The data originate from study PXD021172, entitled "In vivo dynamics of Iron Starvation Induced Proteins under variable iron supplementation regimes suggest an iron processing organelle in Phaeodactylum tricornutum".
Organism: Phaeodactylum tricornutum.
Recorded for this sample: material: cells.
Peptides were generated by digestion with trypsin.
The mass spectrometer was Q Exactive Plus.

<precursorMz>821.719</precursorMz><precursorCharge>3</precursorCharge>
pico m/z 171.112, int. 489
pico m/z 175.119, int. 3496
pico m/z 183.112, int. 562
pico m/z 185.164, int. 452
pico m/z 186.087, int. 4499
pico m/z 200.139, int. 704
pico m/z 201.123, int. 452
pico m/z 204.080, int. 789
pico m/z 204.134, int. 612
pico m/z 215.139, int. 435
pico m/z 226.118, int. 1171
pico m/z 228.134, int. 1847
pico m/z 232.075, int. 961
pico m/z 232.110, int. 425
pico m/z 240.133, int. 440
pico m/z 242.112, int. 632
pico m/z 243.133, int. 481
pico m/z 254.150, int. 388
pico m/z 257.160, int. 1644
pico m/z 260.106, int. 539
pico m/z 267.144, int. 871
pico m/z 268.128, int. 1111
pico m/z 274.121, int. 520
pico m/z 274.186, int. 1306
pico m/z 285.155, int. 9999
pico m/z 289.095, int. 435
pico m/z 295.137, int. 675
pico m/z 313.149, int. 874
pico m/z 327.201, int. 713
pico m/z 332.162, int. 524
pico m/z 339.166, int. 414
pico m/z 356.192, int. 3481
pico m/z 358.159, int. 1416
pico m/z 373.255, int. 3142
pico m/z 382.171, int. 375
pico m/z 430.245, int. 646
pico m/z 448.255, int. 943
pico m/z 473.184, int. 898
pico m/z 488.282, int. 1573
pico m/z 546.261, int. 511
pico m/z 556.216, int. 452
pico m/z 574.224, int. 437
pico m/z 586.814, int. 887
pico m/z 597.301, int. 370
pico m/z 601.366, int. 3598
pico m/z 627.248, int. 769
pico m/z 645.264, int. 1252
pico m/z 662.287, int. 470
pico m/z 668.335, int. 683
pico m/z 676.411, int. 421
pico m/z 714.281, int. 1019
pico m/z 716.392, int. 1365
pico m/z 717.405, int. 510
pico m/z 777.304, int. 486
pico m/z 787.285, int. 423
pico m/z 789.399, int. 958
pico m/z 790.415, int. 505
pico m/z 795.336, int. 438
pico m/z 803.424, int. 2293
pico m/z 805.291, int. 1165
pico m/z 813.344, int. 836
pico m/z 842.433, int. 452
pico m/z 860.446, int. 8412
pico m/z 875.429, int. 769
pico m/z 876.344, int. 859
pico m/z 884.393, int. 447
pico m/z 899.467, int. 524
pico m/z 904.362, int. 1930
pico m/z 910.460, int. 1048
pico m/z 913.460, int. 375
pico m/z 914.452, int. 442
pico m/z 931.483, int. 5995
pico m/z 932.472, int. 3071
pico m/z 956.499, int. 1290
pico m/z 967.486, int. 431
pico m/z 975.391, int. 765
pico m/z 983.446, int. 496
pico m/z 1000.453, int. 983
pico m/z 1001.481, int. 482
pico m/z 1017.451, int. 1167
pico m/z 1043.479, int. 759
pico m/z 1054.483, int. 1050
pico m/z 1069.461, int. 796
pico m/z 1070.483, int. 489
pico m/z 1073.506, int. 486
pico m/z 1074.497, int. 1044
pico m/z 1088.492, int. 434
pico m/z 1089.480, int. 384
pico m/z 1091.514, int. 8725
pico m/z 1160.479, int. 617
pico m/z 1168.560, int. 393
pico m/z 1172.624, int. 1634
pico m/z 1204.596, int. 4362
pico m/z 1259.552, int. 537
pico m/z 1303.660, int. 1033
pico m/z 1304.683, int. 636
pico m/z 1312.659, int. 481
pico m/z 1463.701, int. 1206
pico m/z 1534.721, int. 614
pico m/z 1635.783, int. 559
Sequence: NAVAPGSAC(+57.02)TAC(+57.02)VIC(+57.02)AGSDLDVVR 0.99
PTMs: carbamidomethylation on C9, carbamidomethylation on C12 and carbamidomethylation on C15
Elemental formula: C99H167N31O36S3
Calculated mass: 2462.1352 Da
Intensity explained: 66%
Backbone bonds with an ion: 20 of 23
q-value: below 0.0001
Taxon: Phaeodactylum tricornutum
Observed mass: 2462.135 Da
Order not fixed by the main ion series: N1-A2, P5-S7
Annotated peaks:
| m/z | ion |
|---|---|
| 171.112 | int. AV |
| 175.119 | y(1) |
| 186.087 | b(2) |
| 204.080 | int. AC(+57.02)-CO |
| 226.118 | int. APG |
| 232.075 | int. AC(+57.02) |
| 232.110 | int. C(+57.02)V-CO |
| 242.112 | int. PGS |
| 257.160 | a(3) |
| 260.106 | int. C(+57.02)V |
| 267.144 | b(3)-H2O |
| 268.128 | b(3)-NH3 |
| 274.121 | int. IC(+57.02) |
| 274.186 | y(2) |
| 285.155 | b(3) |
| 289.095 | int. C(+57.02)AG |
| 313.149 | int. APGS |
| 339.166 | b(4)-NH3 |
| 356.192 | b(4) |
| 373.255 | y(3) |
| 473.184 | int. PGSAC(+57.02) |
| 488.282 | y(4) |
| 546.261 | y(10)++ |
| 574.224 | int. PGSAC(+57.02)T |
| 597.301 | b(7) |
| 601.366 | y(5) |
| 668.335 | b(8) |
| 716.392 | y(6) |
| 803.424 | y(7) |
| 842.433 | y(8)-H2O |
| 860.446 | y(8) |
| 914.452 | y(9)-NH3 |
| 931.483 | y(9) |
| 1000.453 | b(11) |
| 1054.483 | y(20)++ |
| 1073.506 | y(10)-H2O |
| 1091.514 | y(10) |
| 1160.479 | b(12) |
| 1204.596 | y(11) |
| 1259.552 | b(13) |
| 1303.660 | y(12) |
| 1463.701 | y(13) |
| 1534.721 | y(14) |
| 1635.783 | y(15) |